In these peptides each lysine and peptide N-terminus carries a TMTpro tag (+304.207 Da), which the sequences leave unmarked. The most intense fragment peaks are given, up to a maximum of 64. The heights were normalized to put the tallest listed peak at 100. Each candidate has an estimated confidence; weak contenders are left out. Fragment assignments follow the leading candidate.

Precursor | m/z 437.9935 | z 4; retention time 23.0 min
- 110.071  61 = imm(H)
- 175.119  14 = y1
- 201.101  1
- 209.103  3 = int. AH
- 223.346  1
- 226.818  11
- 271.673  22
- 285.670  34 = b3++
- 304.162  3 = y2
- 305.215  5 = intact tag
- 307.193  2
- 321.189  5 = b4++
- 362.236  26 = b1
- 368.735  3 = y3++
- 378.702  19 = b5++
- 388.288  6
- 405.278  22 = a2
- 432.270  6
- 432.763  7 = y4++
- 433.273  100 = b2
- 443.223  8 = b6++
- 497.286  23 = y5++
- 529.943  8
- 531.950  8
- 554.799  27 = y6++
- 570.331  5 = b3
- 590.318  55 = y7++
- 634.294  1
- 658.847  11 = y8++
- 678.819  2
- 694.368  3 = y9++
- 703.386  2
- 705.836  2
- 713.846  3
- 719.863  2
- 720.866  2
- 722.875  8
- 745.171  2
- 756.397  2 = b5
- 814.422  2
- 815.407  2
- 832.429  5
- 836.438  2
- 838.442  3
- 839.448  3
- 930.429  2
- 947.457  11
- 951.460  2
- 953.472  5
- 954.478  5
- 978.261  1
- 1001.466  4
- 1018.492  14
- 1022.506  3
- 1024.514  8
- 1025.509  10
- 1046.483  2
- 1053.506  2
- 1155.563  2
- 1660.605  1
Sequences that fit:
  GAHADEQKER (99%)
Mods: only the fixed ones
Calculated mass: 1747.9462 Da
Share of listed intensity explained: 71%
Cleavages seen: 9 of 9
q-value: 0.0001
Measured neutral mass: 1747.945 Da
Stretches of unproven order: none

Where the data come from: The enzyme used for digestion was trypsin. The data come from Orbitrap Fusion Lumos.